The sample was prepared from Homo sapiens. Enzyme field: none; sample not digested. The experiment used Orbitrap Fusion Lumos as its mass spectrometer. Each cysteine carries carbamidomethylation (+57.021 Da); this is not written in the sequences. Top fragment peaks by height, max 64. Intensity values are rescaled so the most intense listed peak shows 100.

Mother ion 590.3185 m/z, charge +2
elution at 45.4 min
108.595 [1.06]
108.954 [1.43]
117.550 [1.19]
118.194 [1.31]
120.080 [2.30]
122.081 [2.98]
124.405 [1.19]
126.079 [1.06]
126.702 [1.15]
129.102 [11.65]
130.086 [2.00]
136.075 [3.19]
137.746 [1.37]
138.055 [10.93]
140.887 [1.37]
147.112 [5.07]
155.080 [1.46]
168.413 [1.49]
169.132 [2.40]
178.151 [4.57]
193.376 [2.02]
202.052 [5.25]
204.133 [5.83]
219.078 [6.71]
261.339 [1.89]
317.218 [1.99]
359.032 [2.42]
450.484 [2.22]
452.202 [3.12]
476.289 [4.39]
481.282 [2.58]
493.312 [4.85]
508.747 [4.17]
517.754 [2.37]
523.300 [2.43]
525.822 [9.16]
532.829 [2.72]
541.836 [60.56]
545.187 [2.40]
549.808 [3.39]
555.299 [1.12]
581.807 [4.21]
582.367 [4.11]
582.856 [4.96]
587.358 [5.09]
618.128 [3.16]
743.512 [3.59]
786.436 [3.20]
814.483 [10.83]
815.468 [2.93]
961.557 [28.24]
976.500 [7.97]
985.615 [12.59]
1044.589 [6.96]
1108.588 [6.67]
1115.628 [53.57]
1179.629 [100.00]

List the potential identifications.
AM[Oxidation]FNIRNIGK
Certainty: confident

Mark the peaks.
1179.63 = precursor | 961.56 = y_8 | 129.10 = y_1-H2O | 814.48 = y_7 | 976.50 = b_8 | 1044.59 = y_9-CH4SO | 219.08 = b_2 | 1108.59 = y_9 | 204.13 = y_2 | 587.36 = y_5 | 147.11 = y_1 | 581.81 = precursor-NH3²⁺ | 508.75 = b_9-NH3²⁺ | 481.28 = y_8²⁺ | 120.08 = imm F | 130.09 = y_1-NH3 | 317.22 = y_3 | 155.08 = b_2-CH4SO

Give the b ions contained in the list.
b2 and b8.

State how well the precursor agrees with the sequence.
m/z calculated: 590.3188. Resulting error: -0.5 ppm.

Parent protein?
Small ribosomal subunit protein eS1 (RPS3A, P61247), residues 37 to 46.

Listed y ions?
y1, y2, y3, y5, y7, y8 and y9.